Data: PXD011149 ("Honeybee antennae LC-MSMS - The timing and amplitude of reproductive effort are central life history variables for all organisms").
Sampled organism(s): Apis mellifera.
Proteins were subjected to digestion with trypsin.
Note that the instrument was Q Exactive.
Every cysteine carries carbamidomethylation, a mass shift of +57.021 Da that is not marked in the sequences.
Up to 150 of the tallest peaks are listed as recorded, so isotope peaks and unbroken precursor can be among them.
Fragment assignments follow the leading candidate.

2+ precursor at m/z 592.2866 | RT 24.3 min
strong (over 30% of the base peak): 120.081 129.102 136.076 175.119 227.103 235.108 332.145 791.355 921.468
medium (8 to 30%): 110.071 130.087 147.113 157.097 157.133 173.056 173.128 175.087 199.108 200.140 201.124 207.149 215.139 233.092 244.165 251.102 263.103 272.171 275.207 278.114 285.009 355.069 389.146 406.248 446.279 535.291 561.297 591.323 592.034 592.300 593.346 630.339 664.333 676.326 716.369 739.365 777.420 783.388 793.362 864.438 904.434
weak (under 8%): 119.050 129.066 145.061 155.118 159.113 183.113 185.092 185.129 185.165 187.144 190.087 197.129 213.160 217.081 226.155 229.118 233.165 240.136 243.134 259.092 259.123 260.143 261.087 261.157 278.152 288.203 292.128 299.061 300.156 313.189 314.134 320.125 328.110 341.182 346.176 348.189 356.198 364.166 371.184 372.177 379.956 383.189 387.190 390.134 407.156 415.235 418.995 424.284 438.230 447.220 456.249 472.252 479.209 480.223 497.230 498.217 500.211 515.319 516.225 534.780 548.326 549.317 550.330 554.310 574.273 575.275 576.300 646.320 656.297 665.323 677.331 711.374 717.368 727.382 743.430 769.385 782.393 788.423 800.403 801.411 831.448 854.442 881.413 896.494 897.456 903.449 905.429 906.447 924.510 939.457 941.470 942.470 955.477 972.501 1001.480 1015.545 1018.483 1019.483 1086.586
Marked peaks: 120.081 (immonium F), 129.102 (y1-H2O), 130.087 (y1-NH3), 147.113 (y1), 235.108 (a2), 263.103 (b2), 275.207 (y2), 292.128 (a3), 320.125 (b3), 372.177 (int(IEE)), 387.190 (int(GSIE)), 389.146 (b4-H2O), 390.134 (int(EEM)), 406.248 (y3), 407.156 (b4), 534.780 (y9++), 535.291 (y4), 646.320 (y5-H2O), 664.333 (y5), 777.420 (y6), 921.468 (y8)
Proposed peptide: DFGSIEEMKK
Confidence in the match: very high
Competing matches: none
Elemental formula: C51H82N12O18S | Theoretical neutral mass: 1182.5591 Da | Explained intensity: 28% | Cleavages seen: 9 of 9 | Source protein: Superoxide dismutase (410082, A0A7M6UW24) | Residues: 119-128 | Organism: Apis mellifera | Neutral mass: 1182.559 Da | Order not shown by the fragments: none